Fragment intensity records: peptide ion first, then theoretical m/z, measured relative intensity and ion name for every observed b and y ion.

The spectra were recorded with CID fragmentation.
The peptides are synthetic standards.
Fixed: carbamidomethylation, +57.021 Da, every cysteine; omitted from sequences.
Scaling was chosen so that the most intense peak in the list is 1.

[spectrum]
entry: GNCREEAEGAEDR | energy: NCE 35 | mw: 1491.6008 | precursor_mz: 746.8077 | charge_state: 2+
Peak m/z & rel_int & label \\
290.146 & 0.40 & y2+ \\
332.102 & 0.03 & b3+ \\
374.167 & 0.02 & y7++ \\
409.167 & 0.01 & b7++ \\
419.188 & 0.04 & y3+ \\
438.688 & 0.01 & y8++ \\
488.203 & 0.10 & b4+ \\
490.226 & 0.04 & y4+ \\
502.199 & 0.01 & b9++ \\
503.210 & 0.01 & y9++ \\
537.717 & 0.01 & b10++ \\
547.247 & 1.00 & y5+ \\
581.260 & 0.09 & y10++ \\
602.238 & 0.02 & b11++ \\
617.246 & 0.26 & b5+ \\
661.276 & 0.16 & y11++ \\
676.290 & 0.16 & y6+ \\
718.297 & 0.27 & y12++ \\
747.327 & 0.01 & y7+ \\
817.326 & 0.19 & b7+ \\
876.369 & 0.23 & y8+ \\
946.368 & 0.90 & b8+ \\
1003.390 & 0.09 & b9+ \\
1005.412 & 0.28 & y9+ \\
1074.427 & 0.16 & b10+ \\
1203.469 & 0.75 & b11+ \\
1318.496 & 0.91 & b12+ \\
1321.544 & 0.01 & y11+ \\
1435.587 & 0.01 & y12+ \\

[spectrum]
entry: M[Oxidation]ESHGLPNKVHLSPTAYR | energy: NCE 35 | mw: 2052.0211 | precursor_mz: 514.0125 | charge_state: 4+
Peak m/z & rel_int & label \\
175.119 & 0.07 & y1+ \\
205.113 & 0.01 & y3++ \\
251.092 & 0.02 & b4++ \\
277.085 & 0.03 & b2+ \\
279.602 & 0.04 & b5++ \\
304.164 & 0.76 & y5++ \\
315.503 & 0.01 & y8+++ \\
336.145 & 0.10 & b6++ \\
337.496 & 0.01 & b9+++ \\
338.182 & 0.03 & y2+ \\
347.680 & 0.06 & y6++ \\
348.526 & 0.01 & y9+++ \\
364.117 & 0.04 & b3+ \\
370.518 & 0.03 & b10+++ \\
384.671 & 0.02 & b7++ \\
391.224 & 0.02 & y10+++ \\
404.222 & 0.06 & y7++ \\
409.219 & 0.12 & y3+ \\
416.205 & 0.02 & b11+++ \\
429.239 & 0.11 & y11+++ \\
441.692 & 0.03 & b8++ \\
453.899 & 0.18 & b12+++ \\
461.589 & 0.53 & y12+++ \\
482.910 & 1.00 & b13+++ \\
499.284 & 0.20 & y13+++ \\
505.740 & 0.83 & b9++ \\
510.267 & 0.03 & y4+ \\
518.291 & 0.01 & y14+++ \\
522.285 & 0.01 & y9++ \\
555.274 & 0.04 & b10++ \\
558.198 & 0.07 & b5+ \\
563.978 & 0.10 & y15+++ \\
586.333 & 0.08 & y10++ \\
592.988 & 0.30 & y16+++ \\
607.320 & 0.76 & y5+ \\
623.803 & 0.26 & b11++ \\
636.003 & 0.13 & y17+++ \\
643.354 & 0.06 & y11++ \\
671.282 & 0.31 & b6+ \\
680.346 & 0.11 & b12++ \\
691.881 & 0.57 & y12++ \\
694.352 & 0.12 & y6+ \\
723.862 & 0.59 & b13++ \\
748.423 & 0.01 & y13++ \\
768.334 & 0.05 & b7+ \\
772.388 & 0.01 & b14++ \\
807.436 & 0.02 & y7+ \\
822.912 & 0.01 & b15++ \\
845.463 & 0.01 & y15++ \\
858.430 & 0.02 & b16++ \\
882.377 & 0.01 & b8+ \\
888.979 & 0.01 & y16++ \\
939.962 & 0.01 & b17++ \\
944.495 & 0.01 & y8+ \\
953.500 & 0.01 & y17++ \\
1043.563 & 0.01 & y9+ \\
1109.541 & 0.01 & b10+ \\
1171.658 & 0.01 & y10+ \\

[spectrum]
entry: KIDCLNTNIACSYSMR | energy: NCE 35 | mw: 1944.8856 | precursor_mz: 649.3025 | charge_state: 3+
Peak m/z & rel_int & label \\
197.099 & 0.01 & y3++ \\
242.186 & 0.02 & b2+ \\
259.126 & 0.03 & b4++ \\
306.159 & 0.05 & y2+ \\
322.147 & 0.01 & y5++ \\
357.213 & 0.03 & b3+ \\
372.689 & 0.03 & b6++ \\
393.191 & 0.25 & y3+ \\
402.162 & 0.24 & y6++ \\
423.213 & 0.05 & b7++ \\
437.681 & 0.27 & y7++ \\
480.234 & 0.14 & b8++ \\
494.223 & 0.12 & y8++ \\
517.244 & 0.07 & b4+ \\
536.776 & 0.82 & b9++ \\
551.244 & 0.07 & y9++ \\
556.255 & 0.32 & y4+ \\
572.295 & 0.62 & b10++ \\
601.768 & 0.16 & y10++ \\
630.328 & 0.17 & b5+ \\
643.287 & 0.58 & y5+ \\
652.310 & 0.01 & b11++ \\
695.826 & 0.08 & b12++ \\
715.332 & 0.04 & y12++ \\
744.371 & 0.08 & b6+ \\
777.358 & 0.16 & b13++ \\
795.347 & 0.05 & y13++ \\
803.317 & 1.00 & y6+ \\
820.874 & 0.17 & b14++ \\
845.419 & 0.06 & b7+ \\
852.861 & 0.11 & y14++ \\
874.355 & 0.88 & y7+ \\
886.394 & 0.05 & b15++ \\
909.403 & 0.04 & y15++ \\
959.461 & 0.23 & b8+ \\
987.439 & 0.09 & y8+ \\
1072.546 & 0.21 & b9+ \\
1101.482 & 0.02 & y9+ \\
1143.583 & 0.08 & b10+ \\
1202.529 & 0.01 & y10+ \\
1303.613 & 0.01 & b11+ \\
1390.645 & 0.01 & b12+ \\

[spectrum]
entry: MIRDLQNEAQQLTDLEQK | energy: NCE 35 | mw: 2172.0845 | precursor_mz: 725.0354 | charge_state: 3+
Peak m/z & rel_int & label \\
245.132 & 0.05 & b2+ \\
259.153 & 0.04 & y4++ \\
275.171 & 0.09 & y2+ \\
315.176 & 0.03 & b5++ \\
367.190 & 0.07 & y6++ \\
379.205 & 0.03 & b6++ \\
401.233 & 0.09 & b3+ \\
404.214 & 0.16 & y3+ \\
436.226 & 0.06 & b7++ \\
487.761 & 0.04 & y8++ \\
500.748 & 0.13 & b8++ \\
516.260 & 0.06 & b4+ \\
517.298 & 0.30 & y4+ \\
536.266 & 0.43 & b9++ \\
551.791 & 0.22 & y9++ \\
587.309 & 0.16 & y10++ \\
600.296 & 0.41 & b10++ \\
629.344 & 0.23 & b5+ \\
632.325 & 0.61 & y5+ \\
664.325 & 1.00 & b11++ \\
708.852 & 0.61 & y12++ \\
720.867 & 0.03 & b12++ \\
733.373 & 0.85 & y6+ \\
757.403 & 0.24 & b6+ \\
771.391 & 0.41 & b13++ \\
772.881 & 0.21 & y13++ \\
828.904 & 0.33 & b14++ \\
829.423 & 0.36 & y14++ \\
846.457 & 0.55 & y7+ \\
871.445 & 0.14 & b7+ \\
885.446 & 0.49 & b15++ \\
949.967 & 0.36 & b16++ \\
964.987 & 0.28 & y16++ \\
974.515 & 0.25 & y8+ \\
1000.488 & 0.27 & b8+ \\
1013.997 & 0.59 & b17++ \\
1021.529 & 0.07 & y17++ \\
1071.525 & 0.20 & b9+ \\
1102.574 & 0.15 & y9+ \\
1173.611 & 0.11 & y10+ \\
1199.584 & 0.12 & b10+ \\
1302.654 & 0.09 & y11+ \\
1327.642 & 0.02 & b11+ \\
1416.697 & 0.01 & y12+ \\

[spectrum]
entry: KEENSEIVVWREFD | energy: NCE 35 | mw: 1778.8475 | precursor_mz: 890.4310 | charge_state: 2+
Peak m/z & rel_int & label \\
258.145 & 0.01 & b2+ \\
281.113 & 0.01 & y2+ \\
387.187 & 0.04 & b3+ \\
410.156 & 0.01 & y3+ \\
465.232 & 0.01 & b8++ \\
501.230 & 0.03 & b4+ \\
532.282 & 0.01 & y8++ \\
566.257 & 0.38 & y4+ \\
588.262 & 0.03 & b5+ \\
640.320 & 0.01 & y10++ \\
685.857 & 0.17 & b11++ \\
697.341 & 0.01 & y11++ \\
717.305 & 0.13 & b6+ \\
750.378 & 0.21 & b12++ \\
752.336 & 1.00 & y5+ \\
823.912 & 0.28 & b13++ \\
826.384 & 0.01 & y13++ \\
830.389 & 0.23 & b7+ \\
851.405 & 0.88 & y6+ \\
929.457 & 0.32 & b8+ \\
950.473 & 0.83 & y7+ \\
1028.526 & 0.38 & b9+ \\
1063.557 & 0.51 & y8+ \\
1192.600 & 0.21 & y9+ \\
1214.605 & 0.19 & b10+ \\
1279.632 & 0.21 & y10+ \\
1370.706 & 0.03 & b11+ \\
1393.675 & 0.21 & y11+ \\
1499.749 & 0.01 & b12+ \\
1522.717 & 0.21 & y12+ \\
1651.760 & 0.18 & y13+ \\

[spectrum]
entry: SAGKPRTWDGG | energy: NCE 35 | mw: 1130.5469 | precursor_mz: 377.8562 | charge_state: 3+
Peak m/z & rel_int & label \\
133.061 & 0.05 & y2+ \\
159.076 & 0.29 & b2+ \\
172.600 & 0.01 & b4++ \\
216.098 & 0.01 & b3+ \\
221.126 & 0.01 & b5++ \\
248.088 & 0.01 & y3+ \\
299.177 & 0.01 & b6++ \\
344.193 & 0.01 & b4+ \\
346.162 & 0.01 & y6++ \\
349.701 & 0.02 & b7++ \\
394.688 & 0.01 & y7++ \\
434.167 & 0.01 & y4+ \\
441.246 & 0.01 & b5+ \\
442.741 & 0.07 & b8++ \\
458.735 & 0.01 & y8++ \\
500.254 & 0.39 & b9++ \\
522.765 & 0.17 & y10++ \\
528.765 & 1.00 & b10++ \\
535.215 & 0.01 & y5+ \\
597.347 & 0.01 & b6+ \\
691.316 & 0.01 & y6+ \\
698.394 & 0.01 & b7+ \\
788.369 & 0.02 & y7+ \\
999.501 & 0.01 & b9+ \\

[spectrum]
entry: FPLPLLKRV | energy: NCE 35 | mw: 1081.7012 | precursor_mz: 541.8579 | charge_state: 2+
Peak m/z & rel_int & label \\
245.128 & 0.22 & b2+ \\
258.187 & 0.01 & y4++ \\
274.187 & 0.04 & y2+ \\
314.729 & 0.02 & y5++ \\
358.213 & 0.17 & b3+ \\
363.255 & 0.20 & y6++ \\
402.282 & 0.05 & y3+ \\
419.797 & 0.38 & y7++ \\
455.265 & 0.06 & b4+ \\
468.324 & 0.29 & y8++ \\
483.318 & 0.71 & b8++ \\
515.366 & 0.11 & y4+ \\
568.349 & 0.02 & b5+ \\
628.450 & 0.02 & y5+ \\
681.433 & 0.02 & b6+ \\
725.503 & 1.00 & y6+ \\
809.528 & 0.02 & b7+ \\
838.587 & 0.20 & y7+ \\
935.640 & 0.04 & y8+ \\
965.629 & 0.07 & b8+ \\

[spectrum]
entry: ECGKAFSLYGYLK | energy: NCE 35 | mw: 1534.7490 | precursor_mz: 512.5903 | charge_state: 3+
Peak m/z & rel_int & label \\
147.113 & 0.01 & y1+ \\
212.134 & 0.01 & y3++ \\
238.102 & 0.01 & b4++ \\
240.644 & 0.01 & y4++ \\
260.197 & 0.02 & y2+ \\
290.081 & 0.01 & b2+ \\
322.176 & 0.30 & y5++ \\
347.102 & 0.01 & b3+ \\
347.155 & 0.01 & b6++ \\
378.718 & 0.15 & y6++ \\
390.671 & 0.01 & b7++ \\
422.234 & 0.11 & y7++ \\
423.260 & 0.07 & y3+ \\
447.213 & 0.03 & b8++ \\
475.197 & 0.01 & b4+ \\
480.282 & 0.66 & y4+ \\
531.287 & 0.03 & y9++ \\
546.234 & 0.01 & b5+ \\
557.255 & 0.01 & b10++ \\
595.334 & 0.03 & y10++ \\
623.845 & 0.31 & y11++ \\
638.787 & 0.02 & b11++ \\
643.345 & 1.00 & y5+ \\
693.302 & 0.01 & b6+ \\
695.329 & 0.01 & b12++ \\
703.860 & 0.01 & y12++ \\
756.429 & 0.14 & y6+ \\
780.334 & 0.01 & b7+ \\
843.461 & 0.14 & y7+ \\
893.419 & 0.01 & b8+ \\
990.529 & 0.01 & y8+ \\
1061.567 & 0.01 & y9+ \\
1113.503 & 0.01 & b10+ \\
1276.567 & 0.01 & b11+ \\

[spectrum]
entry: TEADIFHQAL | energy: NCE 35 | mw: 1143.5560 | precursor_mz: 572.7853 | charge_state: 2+
Peak m/z & rel_int & label \\
203.139 & 0.15 & y2+ \\
231.098 & 0.30 & b2+ \\
302.135 & 0.08 & b3+ \\
331.198 & 0.03 & y3+ \\
364.708 & 0.01 & y6++ \\
407.690 & 0.03 & b7++ \\
417.162 & 0.14 & b4+ \\
457.740 & 0.06 & y8++ \\
468.257 & 0.14 & y4+ \\
471.719 & 0.11 & b8++ \\
507.238 & 1.00 & b9++ \\
522.261 & 0.01 & y9++ \\
530.246 & 0.19 & b5+ \\
615.325 & 0.45 & y5+ \\
677.314 & 0.07 & b6+ \\
728.409 & 0.15 & y6+ \\
814.373 & 0.08 & b7+ \\
843.436 & 0.16 & y7+ \\
914.473 & 0.68 & y8+ \\
942.432 & 0.07 & b8+ \\
1013.469 & 0.15 & b9+ \\
1043.516 & 0.01 & y9+ \\

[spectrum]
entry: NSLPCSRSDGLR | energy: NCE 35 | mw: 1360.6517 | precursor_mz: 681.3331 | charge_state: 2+
Peak m/z & rel_int & label \\
202.082 & 0.01 & b2+ \\
288.203 & 0.01 & y2+ \\
315.166 & 0.04 & b3+ \\
345.224 & 0.58 & y3+ \\
352.196 & 0.01 & y6++ \\
395.712 & 0.01 & y7++ \\
408.195 & 0.01 & b7++ \\
412.219 & 0.01 & b4+ \\
451.711 & 0.01 & b8++ \\
460.251 & 0.02 & y4+ \\
509.225 & 0.01 & b9++ \\
524.254 & 0.11 & y9++ \\
547.283 & 0.04 & y5+ \\
572.250 & 0.05 & b5+ \\
580.796 & 0.06 & y10++ \\
594.277 & 0.01 & b11++ \\
624.312 & 0.03 & y11++ \\
659.282 & 0.05 & b6+ \\
703.385 & 0.03 & y6+ \\
790.417 & 0.01 & y7+ \\
815.383 & 0.03 & b7+ \\
902.415 & 0.02 & b8+ \\
950.447 & 0.01 & y8+ \\
1017.442 & 1.00 & b9+ \\
1047.500 & 0.03 & y9+ \\
1074.463 & 0.01 & b10+ \\
1160.584 & 0.01 & y10+ \\
1187.547 & 0.10 & b11+ \\
1247.616 & 0.01 & y11+ \\